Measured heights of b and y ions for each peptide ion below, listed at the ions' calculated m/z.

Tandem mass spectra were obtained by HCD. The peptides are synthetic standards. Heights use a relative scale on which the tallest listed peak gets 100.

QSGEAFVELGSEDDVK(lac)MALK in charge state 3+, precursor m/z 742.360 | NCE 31
147.113,100.0% (y1)
216.098,14.5% (b2)
260.197,36.6% (y2)
331.234,25.8% (y3)
381.233,7.9% (y6^2)
402.162,11.0% (b4)
462.274,44.3% (y4)
473.199,22.7% (b5)
620.267,35.0% (b6)
662.391,85.3% (y5)
719.336,28.4% (b7)
761.459,16.4% (y6)
848.378,27.4% (b8)
876.486,39.4% (y7)
961.463,4.2% (b9)
991.513,56.9% (y8)
1039.983,0.8% (b19^2)
1105.516,2.0% (b11)
1120.555,7.5% (y9)
1207.588,22.0% (y10)
1264.609,45.4% (y11)
1377.693,10.9% (y12)
1464.613,2.1% (b14)
1563.681,3.7% (b15)

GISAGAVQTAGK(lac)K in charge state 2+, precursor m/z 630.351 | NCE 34
147.113,13.8% (y1)
171.113,41.5% (b2)
258.145,27.2% (b3)
329.182,9.4% (b4)
347.229,10.3% (y2)
352.701,2.8% (y6^2)
386.203,7.8% (b5)
404.250,33.0% (y3)
457.241,8.5% (b6)
475.287,28.0% (y4)
576.335,51.1% (y5)
704.394,51.4% (y6)
785.415,2.8% (b9)
803.462,60.3% (y7)
874.499,28.8% (y8)
931.521,100.0% (y9)
1002.558,30.5% (y10)
1089.590,58.6% (y11)

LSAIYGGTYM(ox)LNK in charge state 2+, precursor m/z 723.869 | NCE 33
147.113,12.4% (y1)
201.123,27.5% (b2)
261.156,16.6% (y2)
272.160,73.8% (b3)
374.240,15.1% (y3)
385.245,11.1% (b4)
521.275,16.8% (y4)
531.750,4.9% (y9^2)
548.308,2.0% (b5)
605.329,1.6% (b6)
667.326,1.8% (y12^2)
684.339,11.3% (y5)
785.386,8.1% (y6)
842.408,18.2% (y7)
899.429,87.1% (y8)
1062.492,100.0% (y9)
1073.497,1.4% (b10)
1175.577,13.9% (y10)
1246.614,9.1% (y11)
1333.646,6.1% (y12)

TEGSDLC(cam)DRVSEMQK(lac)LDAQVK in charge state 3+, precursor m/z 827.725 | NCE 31
147.113,62.5% (y1)
231.098,100.0% (b2)
246.181,12.2% (y2)
288.119,37.9% (b3)
445.277,34.1% (y4)
490.178,12.3% (b5)
501.285,14.7% (y8^2)
560.304,37.4% (y5)
631.326,12.8% (y10^2)
673.388,32.8% (y6)
859.941,15.0% (y14^2)
873.504,35.3% (y7)
1001.563,7.0% (y8)
1126.038,28.6% (y19^2)
1132.603,11.8% (y9)

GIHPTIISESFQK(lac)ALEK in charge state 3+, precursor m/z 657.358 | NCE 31
147.113,46.9% (y1)
171.113,4.5% (b2)
276.155,34.5% (y2)
308.172,57.6% (b3)
310.182,2.7% (b6^2)
330.700,6.6% (y5^2)
366.724,3.7% (b7^2)
389.239,29.5% (y3)
394.729,13.0% (y6^2)
405.224,1.7% (b4)
410.240,9.3% (b8^2)
460.277,56.9% (y4)
468.263,20.5% (y7^2)
506.272,16.7% (b5)
511.779,5.0% (y8^2)
518.277,6.5% (b10^2)
591.811,3.4% (b11^2)
619.356,85.3% (b6)
660.393,100.0% (y5)
676.359,1.0% (y11^2)
732.440,57.3% (b7)
755.899,8.4% (b13^2)
788.451,73.0% (y6)
819.472,22.6% (b8)
847.959,0.3% (b15^2)
900.481,3.9% (y15^2)
912.481,0.4% (b16^2)
935.520,36.6% (y7)
948.515,28.3% (b9)
1022.552,43.9% (y8)
1035.547,21.2% (b10)
1151.594,8.9% (y9)
1182.615,4.4% (b11)
1238.626,18.6% (y10)
1310.674,4.2% (b12)
1351.710,1.1% (y11)
1464.794,1.2% (y12)

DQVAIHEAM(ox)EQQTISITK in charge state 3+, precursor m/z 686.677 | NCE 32
147.113,27.7% (y1)
244.093,100.0% (b2)
248.160,26.6% (y2)
343.161,23.8% (b3)
361.245,4.3% (y3)
397.196,14.2% (b7^2)
448.277,18.7% (y4)
561.361,11.4% (y5)
597.805,8.8% (y10^2)
634.782,5.6% (b11^2)
662.408,16.3% (y6)
664.341,2.4% (b6)
766.375,16.2% (y13^2)
790.467,17.4% (y7)
793.384,1.4% (b7)
822.917,11.5% (y14^2)
858.435,12.2% (y15^2)
864.421,2.2% (b8)
907.969,16.5% (y16^2)
918.525,7.7% (y8)
956.459,11.5% (b17^2)
1011.456,8.2% (b9)
1047.568,1.4% (y9)
1140.499,1.8% (b10)
1268.558,5.1% (b11)
1394.683,6.4% (y12)
1396.616,1.1% (b12)

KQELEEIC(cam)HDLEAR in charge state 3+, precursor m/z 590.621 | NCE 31
175.119,82.4% (y1)
246.156,77.5% (y2)
370.688,17.5% (y6^2)
450.703,12.1% (y7^2)
488.283,38.1% (y4)
499.287,9.9% (b4)
507.245,14.6% (y8^2)
603.310,62.6% (y5)
628.330,20.5% (b5)
636.288,45.3% (y10^2)
641.790,23.3% (b10^2)
692.830,46.9% (y11^2)
740.369,68.2% (y6)
757.351,100.0% (y12^2)
821.380,67.9% (y13^2)
870.457,5.9% (b7)
900.399,27.4% (y7)
1013.483,23.9% (y8)
1384.653,9.6% (y11)